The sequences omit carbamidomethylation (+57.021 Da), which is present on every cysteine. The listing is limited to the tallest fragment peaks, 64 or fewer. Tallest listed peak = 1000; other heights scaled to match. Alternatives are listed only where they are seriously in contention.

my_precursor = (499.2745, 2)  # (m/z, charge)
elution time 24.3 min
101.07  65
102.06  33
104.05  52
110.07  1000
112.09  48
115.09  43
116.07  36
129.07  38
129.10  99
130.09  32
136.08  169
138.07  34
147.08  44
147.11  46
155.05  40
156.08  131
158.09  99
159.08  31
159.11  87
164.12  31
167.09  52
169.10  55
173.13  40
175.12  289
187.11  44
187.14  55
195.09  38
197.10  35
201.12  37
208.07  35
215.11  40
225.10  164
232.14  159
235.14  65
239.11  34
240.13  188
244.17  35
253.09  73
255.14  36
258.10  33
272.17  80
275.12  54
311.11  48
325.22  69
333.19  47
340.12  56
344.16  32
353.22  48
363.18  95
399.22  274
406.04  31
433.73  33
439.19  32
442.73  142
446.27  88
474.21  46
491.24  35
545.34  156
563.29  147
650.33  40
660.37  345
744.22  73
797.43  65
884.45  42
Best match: ISHDVISAR
Match confidence: 0.99
Lower-ranked matches: none found
Modifications: none
Formula: C42H72N14O14
Calculated monoisotopic mass: 996.5352 Da
Observed mass: 996.534 Da
Residues whose order the peaks leave open: S7-A8
Labelled peaks: 110.07 = immonium H, 112.09 = immonium R-NH3, 158.09 = y1-NH3, 159.08 = internal SA, 173.13 = a2, 175.12 = y1, 197.10 = internal SH-CO, 201.12 = b2, 225.10 = internal SH, 253.09 = internal HD, 333.19 = y3, 340.12 = internal SHD, 399.22 = y7++, 433.73 = y8-H2O++, 439.19 = internal SHDV, 442.73 = y8++, 446.27 = y4, 545.34 = y5, 660.37 = y6, 797.43 = y7, 884.45 = y8

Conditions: Proteolysis: trypsin. Instrument: Q Exactive HF (fragmentation by HCD).